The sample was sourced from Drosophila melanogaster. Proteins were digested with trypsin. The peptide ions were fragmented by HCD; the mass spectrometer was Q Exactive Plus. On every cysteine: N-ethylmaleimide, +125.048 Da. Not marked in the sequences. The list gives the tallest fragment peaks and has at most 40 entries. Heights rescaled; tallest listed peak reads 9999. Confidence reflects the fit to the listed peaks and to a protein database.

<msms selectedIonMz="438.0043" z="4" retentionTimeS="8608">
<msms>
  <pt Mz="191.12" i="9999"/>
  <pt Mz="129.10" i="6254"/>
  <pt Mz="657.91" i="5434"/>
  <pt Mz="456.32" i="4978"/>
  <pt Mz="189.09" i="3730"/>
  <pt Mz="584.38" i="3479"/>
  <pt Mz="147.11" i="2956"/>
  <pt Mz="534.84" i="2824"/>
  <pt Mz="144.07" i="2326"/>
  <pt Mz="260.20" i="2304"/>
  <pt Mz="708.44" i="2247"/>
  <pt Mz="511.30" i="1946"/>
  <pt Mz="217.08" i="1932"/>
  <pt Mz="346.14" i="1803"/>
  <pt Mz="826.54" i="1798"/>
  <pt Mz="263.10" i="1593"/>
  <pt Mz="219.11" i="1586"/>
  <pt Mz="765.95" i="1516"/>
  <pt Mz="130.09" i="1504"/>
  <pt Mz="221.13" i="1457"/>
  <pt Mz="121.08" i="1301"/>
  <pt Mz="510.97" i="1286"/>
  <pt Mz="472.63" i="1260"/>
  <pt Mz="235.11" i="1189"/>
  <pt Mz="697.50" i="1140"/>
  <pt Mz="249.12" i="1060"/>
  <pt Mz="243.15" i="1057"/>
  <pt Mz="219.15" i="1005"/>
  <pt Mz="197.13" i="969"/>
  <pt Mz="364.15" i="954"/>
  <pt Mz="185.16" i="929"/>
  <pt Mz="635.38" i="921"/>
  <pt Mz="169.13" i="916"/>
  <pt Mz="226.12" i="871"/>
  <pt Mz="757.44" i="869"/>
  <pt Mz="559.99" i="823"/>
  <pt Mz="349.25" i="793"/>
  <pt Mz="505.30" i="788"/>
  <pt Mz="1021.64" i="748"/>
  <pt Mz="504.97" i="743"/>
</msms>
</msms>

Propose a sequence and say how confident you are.
AFDTFVNKELKPVLK, very high

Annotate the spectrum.
  191.12 a2
  129.10 y1-H2O
  657.91 y11(2+)
  456.32 y4
  189.09 DT-CO internal
  584.38 y10(2+)
  147.11 y1
  534.84 y9(2+)
  260.20 y2
  708.44 y12(2+)
  511.30 y13(3+) iso1
  217.08 DT internal
  346.14 FDT-H2O internal
  826.54 y7
  263.10 FD internal
  219.11 b2
  765.95 y13(2+)
  130.09 y1-NH3
  221.13 TF-CO internal
  510.97 y13(3+)
  472.63 y12(3+)
  235.11 FD-CO internal
  697.50 y6
  249.12 TF internal
  243.15 NK internal
  197.13 PV internal
  364.15 FDT internal
  169.13 PV-CO internal
  559.99 y14(3+)
  349.25 y6(2+)

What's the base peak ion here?
m/z 191.12 corresponds to a2, i.e. the first 2 residues (AF), charge 1+, minus CO.

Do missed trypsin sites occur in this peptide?
1, after K8.

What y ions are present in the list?
y1, y2, y4, y6, y7, y9, y10, y11, y12, y13 and y14.